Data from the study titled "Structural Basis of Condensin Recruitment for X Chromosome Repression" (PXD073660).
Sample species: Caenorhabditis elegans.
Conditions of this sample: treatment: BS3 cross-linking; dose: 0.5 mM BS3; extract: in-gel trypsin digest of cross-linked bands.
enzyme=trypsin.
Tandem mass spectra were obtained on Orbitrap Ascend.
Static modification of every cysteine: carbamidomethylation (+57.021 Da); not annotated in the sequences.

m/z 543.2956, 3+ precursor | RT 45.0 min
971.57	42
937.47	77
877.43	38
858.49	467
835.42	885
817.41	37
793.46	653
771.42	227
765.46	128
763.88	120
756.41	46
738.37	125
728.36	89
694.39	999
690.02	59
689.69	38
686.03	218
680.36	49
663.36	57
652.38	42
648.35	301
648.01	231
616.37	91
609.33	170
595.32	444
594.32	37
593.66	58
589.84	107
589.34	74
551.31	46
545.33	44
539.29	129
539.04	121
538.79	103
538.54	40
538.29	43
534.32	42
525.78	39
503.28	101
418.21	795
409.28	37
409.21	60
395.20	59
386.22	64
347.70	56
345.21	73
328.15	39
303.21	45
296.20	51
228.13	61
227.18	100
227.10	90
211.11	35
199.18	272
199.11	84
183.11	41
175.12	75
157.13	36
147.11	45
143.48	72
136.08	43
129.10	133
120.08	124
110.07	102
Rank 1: (ac)-IRPADVVPETIM(ox)TK (70%)
Measured neutral mass: 1626.865 Da
Annotation: 129.10 (y1-H2O), 147.11 (y1), 199.11 (int(PE-CO)), 227.10 (int(PE)), 296.20 (int(VVP)), 328.15 (int(PET)), 347.70 (b6²⁺), 386.22 (y7-CH4SO²⁺), 395.20 (y3), 409.21 (y7-H2O²⁺), 418.21 (y7²⁺), 545.33 (y5-CH4SO), 595.32 (b5), 609.33 (y5), 694.39 (b6), 738.37 (y6), 765.46 (a7), 771.42 (y7-CH4SO), 793.46 (b7), 817.41 (y7-H2O), 835.42 (y7)